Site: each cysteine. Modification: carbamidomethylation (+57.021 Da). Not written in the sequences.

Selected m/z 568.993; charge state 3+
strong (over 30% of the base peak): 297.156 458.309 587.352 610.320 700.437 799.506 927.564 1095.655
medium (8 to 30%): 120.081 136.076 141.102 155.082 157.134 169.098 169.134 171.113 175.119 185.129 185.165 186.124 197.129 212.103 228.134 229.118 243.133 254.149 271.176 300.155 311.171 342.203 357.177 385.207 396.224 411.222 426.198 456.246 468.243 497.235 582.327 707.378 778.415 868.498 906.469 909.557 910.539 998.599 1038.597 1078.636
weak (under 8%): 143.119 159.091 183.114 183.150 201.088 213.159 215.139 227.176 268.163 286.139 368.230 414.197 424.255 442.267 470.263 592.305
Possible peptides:
1) IADGGPVPAQVLEGLLR (secure)
Matched intensity: 81%; Bond coverage: 12 of 16; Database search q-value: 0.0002; Organism: Streptomyces rimosus; Neutral mass: 1703.957 Da; Stretches of unproven order: I1-A2, P6-V7, G14-L16
Annotation: 175.119 = y1, 458.309 = y4, 587.352 = y5, 700.437 = y6, 799.506 = y7, 927.564 = y8, 998.599 = y9, 1095.655 = y10, 185.129 = b2, 300.155 = b3, 357.177 = b4, 414.197 = b5, 610.320 = b7, 707.378 = b8, 778.415 = b9, 906.469 = b10, 271.176 = y2-NH3, 909.557 = y8-H2O, 910.539 = y8-NH3, 1078.636 = y10-NH3, 592.305 = b7-H2O, 157.134 = a2, 582.327 = a7, 141.102 = internal PA-CO, 143.119 = internal GL-CO, 155.082 = internal GP, 169.098 = internal PA, 169.134 = internal PV-CO, 171.113 = internal GL, 185.165 = internal VL-CO, 197.129 = internal PV, 212.103 = internal GGP, 213.159 = internal VL, 215.139 = internal LE-CO, 227.176 = internal LL, 228.134 = internal QV, 243.133 = internal LE, 254.149 = internal GPV, 297.156 = internal PAQ, 311.171 = internal GGPV, 342.203 = internal VLE, 396.224 = internal VPAQ, 470.263 = internal QVLE

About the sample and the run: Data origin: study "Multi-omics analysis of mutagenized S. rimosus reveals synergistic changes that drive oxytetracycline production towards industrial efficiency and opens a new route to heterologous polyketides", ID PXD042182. Species of origin: Streptomyces rimosus subsp. rimosus. Experimental condition: material: cells. Protein digestion was performed with trypsin. Instrument | Q Exactive HF. The software merged each recognised isotope cluster into one peak at charge 1.